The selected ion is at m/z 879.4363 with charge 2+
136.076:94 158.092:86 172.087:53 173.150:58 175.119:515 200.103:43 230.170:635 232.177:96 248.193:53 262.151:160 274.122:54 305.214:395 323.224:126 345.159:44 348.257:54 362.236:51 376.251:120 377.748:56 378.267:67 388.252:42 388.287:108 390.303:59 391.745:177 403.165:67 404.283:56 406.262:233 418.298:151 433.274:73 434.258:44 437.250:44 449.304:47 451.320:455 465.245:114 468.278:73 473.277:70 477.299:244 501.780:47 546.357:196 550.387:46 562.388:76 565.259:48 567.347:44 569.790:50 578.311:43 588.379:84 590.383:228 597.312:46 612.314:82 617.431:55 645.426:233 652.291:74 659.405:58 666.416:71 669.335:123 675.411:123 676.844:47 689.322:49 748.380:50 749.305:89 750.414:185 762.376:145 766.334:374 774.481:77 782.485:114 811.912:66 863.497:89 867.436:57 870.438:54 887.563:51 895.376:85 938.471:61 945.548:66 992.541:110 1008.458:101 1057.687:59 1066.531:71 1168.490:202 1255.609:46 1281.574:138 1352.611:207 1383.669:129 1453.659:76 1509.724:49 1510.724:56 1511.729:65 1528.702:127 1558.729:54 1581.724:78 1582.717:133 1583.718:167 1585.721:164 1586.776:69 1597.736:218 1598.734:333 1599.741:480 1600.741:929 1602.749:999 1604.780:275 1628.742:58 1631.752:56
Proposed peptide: [+304.2071]-TAIC[+57.0215]IENSC[+57.0215]MVR (0.99)
Molecular formula: C65[13C]7H125N19[15N]2O23S3
Calculated mass: 1756.8595 Da
Intensity explained: 28%
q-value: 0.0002
Protein: Periostin (Postn, Q62009)
Protein's organism: Mus musculus
Precursor neutral mass: 1756.858 Da
Residues whose order the peaks leave open: C9-V11
Assignments: {"y1-NH3": 158.092, "y1": 175.119, "tag ion": 305.214, "int. AIC[+57.0215]": 345.159, "a1": 378.267, "int. C[+57.0215]IE": 403.165, "b1": 406.262, "a2": 449.304, "b2": 477.299, "a3": 562.388, "y4": 565.259, "b3": 590.383, "y5": 652.291, "y6-NH3": 749.305, "b4": 750.414, "y6": 766.334, "b5": 863.497, "prec-H2O 2+": 870.438, "y7": 895.376, "b6": 992.541, "y8": 1008.458, "y9": 1168.490, "y10": 1281.574, "y11": 1352.611}

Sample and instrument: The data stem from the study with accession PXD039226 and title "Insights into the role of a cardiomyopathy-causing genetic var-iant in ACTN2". Sample source (organism): Mus musculus. The study asks how the cardiomyopathy-causing Actn2 p.Met228Thr missense variant affects the developing heart, using homozygous mouse embryos, which die before birth. Ventricles from wild-type and homozygous E15.5 embryos (6 per group) were compared by TMT-labelled quantitative proteomics, multiplexed in a single run. Recorded for this sample: strain: C57BL/6J; material: embryonic heart ventricle; time: embryonic day 15.5; multiplexed genotypes: wild type and homozygous Actn2 p.Met228Thr (6 each). Proteins were proteolysed with trypsin. Measurements were performed with Q Exactive HF as the instrument.